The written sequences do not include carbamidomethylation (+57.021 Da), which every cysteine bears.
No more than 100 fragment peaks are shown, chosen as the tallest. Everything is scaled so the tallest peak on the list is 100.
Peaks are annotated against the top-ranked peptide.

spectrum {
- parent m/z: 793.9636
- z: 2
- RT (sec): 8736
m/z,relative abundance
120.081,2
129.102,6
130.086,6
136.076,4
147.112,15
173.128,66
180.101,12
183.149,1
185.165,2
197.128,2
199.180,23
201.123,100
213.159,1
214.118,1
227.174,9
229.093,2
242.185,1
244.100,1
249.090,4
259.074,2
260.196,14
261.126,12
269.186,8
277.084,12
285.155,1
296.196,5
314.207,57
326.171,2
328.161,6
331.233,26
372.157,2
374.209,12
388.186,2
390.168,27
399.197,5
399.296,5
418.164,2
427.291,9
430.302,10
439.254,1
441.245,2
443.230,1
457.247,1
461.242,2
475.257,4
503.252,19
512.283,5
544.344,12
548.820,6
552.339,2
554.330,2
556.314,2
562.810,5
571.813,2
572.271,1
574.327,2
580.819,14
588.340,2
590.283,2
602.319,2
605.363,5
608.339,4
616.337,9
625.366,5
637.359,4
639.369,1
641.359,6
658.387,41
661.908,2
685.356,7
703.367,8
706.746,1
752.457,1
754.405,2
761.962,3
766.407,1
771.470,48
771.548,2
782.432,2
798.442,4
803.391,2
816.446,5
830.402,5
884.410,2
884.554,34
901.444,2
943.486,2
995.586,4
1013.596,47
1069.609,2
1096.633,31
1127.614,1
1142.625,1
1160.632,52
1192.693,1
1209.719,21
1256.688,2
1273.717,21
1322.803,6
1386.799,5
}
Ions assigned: 129.10: y1-H2O, 130.09: y1-NH3, 147.11: y1, 173.13: a2, 185.17: internal-VI-CO, 199.18: internal-II-CO, 201.12: b2, 213.16: internal-VI, 214.12: internal-NV, 227.17: internal-II, 229.09: internal-NN, 242.19: y2-H2O, 249.09: internal-M(ox)E-CO, 259.07: internal-M(ox)E-H2O, 260.20: y2, 261.13: internal-IM(ox), 277.08: internal-M(ox)E, 285.16: internal-NVA, 296.20: b3-H2O, 314.21: b3, 328.16: internal-NNV, 331.23: y3, 372.16: internal-IM(ox)E-H2O, 374.21: internal-IIM(ox), 390.17: internal-IM(ox)E, 399.20: internal-NNVA, 399.30: a4, 427.29: b4, 430.30: y4, 441.25: internal-INNV, 503.25: internal-IIM(ox)E, 544.34: y5, 548.82: y10-CH4SO^2, 556.31: b5-H2O, 571.81: y10-H2O^2, 574.33: b5, 580.82: y10^2, 605.36: y11-CH4SO^2, 637.36: y11^2, 639.37: b6-CH4SO, 641.36: y6-NH3, 658.39: y6, 685.36: b6-H2O, 703.37: b6, 752.46: b7-CH4SO, 761.96: precursor-CH4SO^2, 771.47: y7, 798.44: b7-H2O, 816.45: b7, 884.55: y8, 995.59: y9-H2O, 1013.60: y9, 1096.63: y10-CH4SO, 1142.63: y10-H2O, 1160.63: y10, 1192.69: b11-CH4SO, 1209.72: y11-CH4SO, 1256.69: b11, 1273.72: y11, 1322.80: y12-CH4SO, 1386.80: y12
Ranking:
1. TVIIM(ox)ELINNVALK [0.99]
Formula: C71H127N17O21S | Calculated monoisotopic mass: 1585.9113 Da | Error: +0.8 ppm | Bond coverage: 12 of 13 | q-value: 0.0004

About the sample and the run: Sample details: organism: microbial mat metagenome (Epsilon- and Gammaproteobacteria); material: filamentous microbial biofilm; setting: shallow-water marine gas vent, about 3 m depth; extract: total protein, Laemmli buffer and urea, in-gel trypsin digest; method: label-free nanoLC-MS/MS, C18, Q Exactive HF, data-dependent acquisition. Protease used: trypsin.